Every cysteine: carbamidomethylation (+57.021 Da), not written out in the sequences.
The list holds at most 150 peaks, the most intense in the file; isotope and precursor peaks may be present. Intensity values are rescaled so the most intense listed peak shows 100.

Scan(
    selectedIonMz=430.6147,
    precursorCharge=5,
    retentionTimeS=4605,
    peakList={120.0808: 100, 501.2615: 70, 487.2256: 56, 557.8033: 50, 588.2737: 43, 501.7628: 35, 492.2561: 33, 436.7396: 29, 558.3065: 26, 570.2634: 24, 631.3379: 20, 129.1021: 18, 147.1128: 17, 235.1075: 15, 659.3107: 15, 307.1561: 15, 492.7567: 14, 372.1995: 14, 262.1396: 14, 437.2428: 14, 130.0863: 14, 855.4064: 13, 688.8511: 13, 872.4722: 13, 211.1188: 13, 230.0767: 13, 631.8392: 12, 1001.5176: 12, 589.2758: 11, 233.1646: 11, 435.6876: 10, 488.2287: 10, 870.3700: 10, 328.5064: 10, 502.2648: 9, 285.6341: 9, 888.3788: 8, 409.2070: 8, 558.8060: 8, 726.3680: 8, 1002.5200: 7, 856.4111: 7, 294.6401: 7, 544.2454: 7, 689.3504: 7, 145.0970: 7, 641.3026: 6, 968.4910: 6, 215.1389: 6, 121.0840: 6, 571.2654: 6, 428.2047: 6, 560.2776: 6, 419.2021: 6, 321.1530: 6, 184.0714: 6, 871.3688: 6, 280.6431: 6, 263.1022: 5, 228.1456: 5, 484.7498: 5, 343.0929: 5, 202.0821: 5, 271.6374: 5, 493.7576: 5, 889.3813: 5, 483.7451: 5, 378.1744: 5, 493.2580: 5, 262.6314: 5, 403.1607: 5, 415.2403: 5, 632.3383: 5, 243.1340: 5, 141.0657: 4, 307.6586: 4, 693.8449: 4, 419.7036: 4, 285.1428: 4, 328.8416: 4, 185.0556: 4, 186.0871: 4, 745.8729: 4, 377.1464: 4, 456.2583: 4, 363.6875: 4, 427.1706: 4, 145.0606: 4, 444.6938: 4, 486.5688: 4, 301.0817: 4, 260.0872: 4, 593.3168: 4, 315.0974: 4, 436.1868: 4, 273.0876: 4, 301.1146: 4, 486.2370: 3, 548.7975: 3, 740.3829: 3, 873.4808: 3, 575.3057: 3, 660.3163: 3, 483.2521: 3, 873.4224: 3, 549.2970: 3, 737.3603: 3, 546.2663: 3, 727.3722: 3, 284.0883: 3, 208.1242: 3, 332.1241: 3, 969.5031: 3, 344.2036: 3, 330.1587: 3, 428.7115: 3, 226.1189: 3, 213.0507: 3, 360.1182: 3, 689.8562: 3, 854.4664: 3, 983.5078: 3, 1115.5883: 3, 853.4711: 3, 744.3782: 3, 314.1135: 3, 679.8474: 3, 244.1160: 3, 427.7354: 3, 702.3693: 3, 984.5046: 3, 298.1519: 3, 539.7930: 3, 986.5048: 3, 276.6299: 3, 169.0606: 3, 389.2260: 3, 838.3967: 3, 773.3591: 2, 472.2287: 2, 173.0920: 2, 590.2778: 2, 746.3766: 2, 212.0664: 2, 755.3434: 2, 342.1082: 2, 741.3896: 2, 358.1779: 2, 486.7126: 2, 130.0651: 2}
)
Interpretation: ARSGDTANDFIEGLRHFDK
Est. probability: 99%
Backbone bonds with an ion: 15 of 18
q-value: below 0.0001
Source protein: Myosin-2 essential light chain isoform X1 (LOC113506308, A0A7E5WVS6)
Residues: 82-100
Species: Trichoplusia ni
Observed mass: 2148.037 Da
Stretches of unproven order: A1-R2, S3-G4, G13-L14
Peak assignments: F immonium 120.0808 | F immonium M+1 121.0840 | y1-H2O 129.1021 | y1-NH3 130.0863 | internal SG 145.0606 | internal TA-CO 145.0970 | y1 147.1128 | internal TA 173.0920 | internal AN 186.0871 | internal ND-CO 202.0821 | b2-NH3 211.1188 | internal IE-CO 215.1389 | b2 228.1456 | internal ND 230.0767 | internal DF-CO 235.1075 | internal IE 243.1340 | b5(2+) 244.1160 | internal SGD 260.0872 | y2 262.1396 | internal DF 263.1022 | b6-H2O(2+) 285.6341 | b6(2+) 294.6401 | b3-NH3 298.1519 | internal AND 301.1146 | b7-H2O(2+) 321.1530 | b7(2+) 330.1587 | a4 344.2036 | b4 372.1995 | internal NDF 377.1464 | b8-H2O(2+) 378.1744 | y3 409.2070 | y7-H2O(2+) 427.7354 | b9-H2O(2+) 435.6876 | b9-H2O(2+) M+1 436.1868 | y7(2+) 436.7396 | y7(2+) M+1 437.2428 | b9(2+) 444.6938 | internal EGLR 456.2583 | b5 487.2256 | b5 M+1 488.2287 | y8-H2O(2+) 492.2561 | y8-H2O(2+) M+1 492.7567 | y8-H2O(2+) M+2 493.2580 | y8-H2O(2+) M+3 493.7576 | y8(2+) 501.2615 | y8(2+) M+1 501.7628 | y8(2+) M+2 502.2648 | y4 546.2663 | y9-H2O(2+) 548.7975 | y9-H2O(2+) M+1 549.2970 | y9(2+) 557.8033 | y9(2+) M+1 558.3065 | y9(2+) M+2 558.8060 | a6 560.2776 | b6-H2O 570.2634 | b6-H2O M+1 571.2654 | b6 588.2737 | b6 M+1 589.2758 | b6 M+2 590.2778 | y10(2+) 631.3379 | y10(2+) M+1 631.8392 | y10(2+) M+2 632.3383 | y17(3+) 641.3026 | b7 659.3107 | b7 M+1 660.3163 | y11-H2O(2+) 679.8474 | y11(2+) 688.8511 | y11(2+) M+1 689.3504 | y11(2+) M+2 689.8562 | y5 702.3693 | y12-NH3(2+) 737.3603 | y12(2+) 745.8729 | y12(2+) M+1 746.3766 | b8-H2O 755.3434 | b8 773.3591 | y7-H2O 854.4664 | b9-H2O 870.3700 | b9-H2O M+1 871.3688 | y7 872.4722 | y7 M+1 873.4808 | b9 888.3788 | b9 M+1 889.3813 | y8-H2O 983.5078 | y8-H2O M+1 984.5046 | y8 1001.5176 | y8 M+1 1002.5200

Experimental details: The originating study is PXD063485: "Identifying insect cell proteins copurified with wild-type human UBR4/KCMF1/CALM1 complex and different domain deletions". The sample was taken from Trichoplusia ni. Recorded for this sample: strain: High Five cells; material: purified recombinant human UBR4/KCMF1/CALM1 complex with copurified insect proteins; extract: HisTrap affinity and size-exclusion purification. Peptides were generated by digestion with trypsin. Acquired on Orbitrap Exploris 480 with HCD.